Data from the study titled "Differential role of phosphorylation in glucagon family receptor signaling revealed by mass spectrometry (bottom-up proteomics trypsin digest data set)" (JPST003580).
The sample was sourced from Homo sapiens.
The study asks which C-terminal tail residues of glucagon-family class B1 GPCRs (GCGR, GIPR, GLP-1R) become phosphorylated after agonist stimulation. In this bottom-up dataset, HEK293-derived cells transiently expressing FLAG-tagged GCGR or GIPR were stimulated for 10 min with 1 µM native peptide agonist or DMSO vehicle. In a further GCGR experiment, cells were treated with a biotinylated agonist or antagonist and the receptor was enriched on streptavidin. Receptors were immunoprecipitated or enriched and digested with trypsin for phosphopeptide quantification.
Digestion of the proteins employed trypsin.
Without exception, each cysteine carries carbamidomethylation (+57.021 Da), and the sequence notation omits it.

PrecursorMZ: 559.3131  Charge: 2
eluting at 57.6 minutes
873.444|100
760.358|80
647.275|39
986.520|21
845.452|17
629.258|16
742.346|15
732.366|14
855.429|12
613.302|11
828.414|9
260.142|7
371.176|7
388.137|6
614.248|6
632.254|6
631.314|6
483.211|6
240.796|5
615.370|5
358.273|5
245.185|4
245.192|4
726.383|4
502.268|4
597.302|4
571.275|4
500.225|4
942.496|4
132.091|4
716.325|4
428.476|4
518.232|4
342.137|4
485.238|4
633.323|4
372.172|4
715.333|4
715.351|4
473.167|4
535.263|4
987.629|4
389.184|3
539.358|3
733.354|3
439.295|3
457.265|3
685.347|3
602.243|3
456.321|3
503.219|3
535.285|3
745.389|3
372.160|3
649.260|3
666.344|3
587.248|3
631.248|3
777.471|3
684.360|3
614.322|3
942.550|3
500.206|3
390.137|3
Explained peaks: 245.19 -> y(2) +LL | 358.27 -> y(3) +L | 260.14 -> b(2) +KM | 389.18 -> b(3) +E | 518.23 -> b(4) +E | 647.28 -> b(5) +E | 760.36 -> b(6) +I | 873.44 -> b(7) +L | 986.52 -> b(8) +L | 371.18 -> b(3)-H2O | 372.16 -> b(3)-NH3 | 500.23 -> b(4)-H2O | 629.26 -> b(5)-H2O | 742.35 -> b(6)-H2O | 372.17 -> b(6)-NH3(2+) | 855.43 -> b(7)-H2O | 732.37 -> a(6) | 845.45 -> a(7) | 388.14 -> EEE internal | 390.14 -> MEE internal
Possible sequences: {"KMEEEILLL": "99%"}
Mods: none
Elemental formula: C50H88N10O16S
Calculated monoisotopic mass: 1116.6100 Da
Mass error: +1.4 ppm
Explained intensity: 67%
Bond coverage: 7 of 8
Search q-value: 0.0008
Protein's organism: Homo sapiens
Termini: one end was not made by the enzyme
Residues the ladder does not order: K1-M2